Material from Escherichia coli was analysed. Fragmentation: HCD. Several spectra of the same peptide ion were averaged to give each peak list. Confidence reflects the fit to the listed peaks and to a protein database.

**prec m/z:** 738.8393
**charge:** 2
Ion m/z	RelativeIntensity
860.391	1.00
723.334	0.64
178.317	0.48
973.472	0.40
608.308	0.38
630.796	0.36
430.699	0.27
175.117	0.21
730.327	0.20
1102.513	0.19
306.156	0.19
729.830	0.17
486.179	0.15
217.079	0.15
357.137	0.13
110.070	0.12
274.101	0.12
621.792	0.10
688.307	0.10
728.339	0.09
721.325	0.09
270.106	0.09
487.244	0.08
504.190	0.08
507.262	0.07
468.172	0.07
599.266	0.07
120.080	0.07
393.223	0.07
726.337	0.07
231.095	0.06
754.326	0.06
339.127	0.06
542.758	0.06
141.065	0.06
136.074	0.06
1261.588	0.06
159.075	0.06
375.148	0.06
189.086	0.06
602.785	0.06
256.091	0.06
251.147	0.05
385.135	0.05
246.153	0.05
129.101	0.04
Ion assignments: 175.117 [y1], 246.153 [y2], 393.223 [y3], 507.262 [y4], 608.308 [y5], 723.334 [y6], 860.391 [y7], 430.699 [y7++], 973.472 [y8], 487.244 [y8++], 1102.513 [y9], 630.796 [y11++], 688.307 [y12++], 217.079 [b2], 274.101 [b3], 375.148 [b4], 504.190 [b5], 754.326 [b7], 542.758 [y9-H2O++], 621.792 [y11-H2O++], 256.091 [b3-H2O], 357.137 [b4-H2O], 486.179 [b5-H2O], 599.266 [b6-H2O], 189.086 [a2], 726.337 [a7], 729.830 [parent-H2O++], 141.065 [int(GT-H2O)], 159.075 [int(GT)], 231.095 [int(TE)], 251.147 [int(LH)], 468.172 [int(HDTN)], 110.070 [imm(H)], 120.080 [imm(F)], 730.327 [parent-H2O++ isotope]
Leading candidate: TDGTELHDTNFAR - confident
Theoretical neutral mass: 1475.6641 Da | Matched intensity: 82% | Order not fixed by the main ion series: none